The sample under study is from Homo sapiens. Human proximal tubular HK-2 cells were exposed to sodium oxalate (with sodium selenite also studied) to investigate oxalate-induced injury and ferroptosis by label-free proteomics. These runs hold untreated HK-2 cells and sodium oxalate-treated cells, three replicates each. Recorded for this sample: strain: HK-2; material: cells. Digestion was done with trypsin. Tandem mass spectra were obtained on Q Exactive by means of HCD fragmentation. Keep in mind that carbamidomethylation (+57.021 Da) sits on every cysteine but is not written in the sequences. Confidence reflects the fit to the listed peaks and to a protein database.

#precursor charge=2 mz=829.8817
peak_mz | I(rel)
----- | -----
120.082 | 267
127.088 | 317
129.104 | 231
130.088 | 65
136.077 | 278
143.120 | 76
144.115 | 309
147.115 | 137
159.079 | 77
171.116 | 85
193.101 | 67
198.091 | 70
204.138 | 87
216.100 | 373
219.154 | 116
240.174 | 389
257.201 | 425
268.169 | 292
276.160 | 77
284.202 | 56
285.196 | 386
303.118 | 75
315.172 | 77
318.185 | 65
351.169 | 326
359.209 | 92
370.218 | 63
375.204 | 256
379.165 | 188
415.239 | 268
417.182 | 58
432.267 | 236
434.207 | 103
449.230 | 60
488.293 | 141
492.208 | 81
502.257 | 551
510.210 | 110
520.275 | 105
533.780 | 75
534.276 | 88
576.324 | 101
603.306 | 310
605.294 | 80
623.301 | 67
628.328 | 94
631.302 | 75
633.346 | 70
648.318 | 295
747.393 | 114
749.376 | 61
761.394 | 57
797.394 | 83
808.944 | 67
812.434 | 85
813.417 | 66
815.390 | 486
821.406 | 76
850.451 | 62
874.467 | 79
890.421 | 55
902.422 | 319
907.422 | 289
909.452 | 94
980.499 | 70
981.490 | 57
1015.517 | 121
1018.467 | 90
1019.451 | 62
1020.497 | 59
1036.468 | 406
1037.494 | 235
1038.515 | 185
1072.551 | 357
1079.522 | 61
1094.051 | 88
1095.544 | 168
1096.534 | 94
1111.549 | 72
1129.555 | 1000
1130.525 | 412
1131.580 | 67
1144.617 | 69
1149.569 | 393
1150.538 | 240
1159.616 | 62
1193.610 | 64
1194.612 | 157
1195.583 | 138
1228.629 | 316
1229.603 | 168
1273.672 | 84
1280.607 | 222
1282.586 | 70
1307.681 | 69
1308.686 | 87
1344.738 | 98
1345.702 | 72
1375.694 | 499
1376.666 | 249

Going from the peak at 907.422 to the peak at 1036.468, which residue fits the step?
The gap is 129.046, which matches glutamate (E), residue mass 129.043.

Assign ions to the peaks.
147.115: y1, 204.138: y2, 318.185: y3, 375.204: y4, 488.293: y5, 648.318: y6, 747.393: y7, 907.422: y8, 1036.468: y9, 1149.569: y10, 1280.607: y11, 159.079: b2, 216.100: b3, 379.165: b4, 510.210: b5, 623.301: b6, 129.104: y1-18, 130.088: y1-17, 631.302: y6-17, 1018.467: y9-18, 1019.451: y9-17, 198.091: b3-18, 605.294: b6-18, 351.169: a4, 136.077: imm(Y)

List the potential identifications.
TGGYMLECVCLGNGK
Estimated confidence: high, 99%

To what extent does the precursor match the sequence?
Calculated m/z 829.8704 implies an error of +13.6 ppm.

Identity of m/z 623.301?
The ion b6 accounts for m/z 623.301: the first 6 residues (TGGYML), charge 1+.